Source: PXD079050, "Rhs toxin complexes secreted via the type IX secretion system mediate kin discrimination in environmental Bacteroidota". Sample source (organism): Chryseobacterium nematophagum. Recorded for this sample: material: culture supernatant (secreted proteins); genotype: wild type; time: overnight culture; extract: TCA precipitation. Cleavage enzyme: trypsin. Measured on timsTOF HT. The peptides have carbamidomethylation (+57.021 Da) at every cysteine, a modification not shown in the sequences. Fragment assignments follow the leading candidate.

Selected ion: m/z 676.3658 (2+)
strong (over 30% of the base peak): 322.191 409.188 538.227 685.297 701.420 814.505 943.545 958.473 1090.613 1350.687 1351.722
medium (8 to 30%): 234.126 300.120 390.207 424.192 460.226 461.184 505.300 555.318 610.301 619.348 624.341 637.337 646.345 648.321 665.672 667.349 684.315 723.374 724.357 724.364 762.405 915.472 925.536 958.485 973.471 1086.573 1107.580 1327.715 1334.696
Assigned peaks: 505.300 is y(4), 701.420 is y(6) +PV, 814.505 is y(7) +L, 943.545 is y(8) +E, 1090.613 is y(9) +F, 619.348 is y(10) 2+ +F, 409.188 is b(3) +NFF, 538.227 is b(4) +E, 925.536 is y(8)-H2O, 958.473 is b(8)-H2O, 234.126 is a(2), 1351.722 is parent, 555.318 is internal PVETK
Best hit: NFFELPVETKK (confident, 99%)
Modifications: none
Formula: C64H98N14O18
Calculated monoisotopic mass: 1350.7184 Da
Explained intensity: 53%
Cleavages seen: 6 of 10
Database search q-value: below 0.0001
Observed mass: 1350.717 Da
Residues whose order the peaks leave open: P6-V7, E8-K11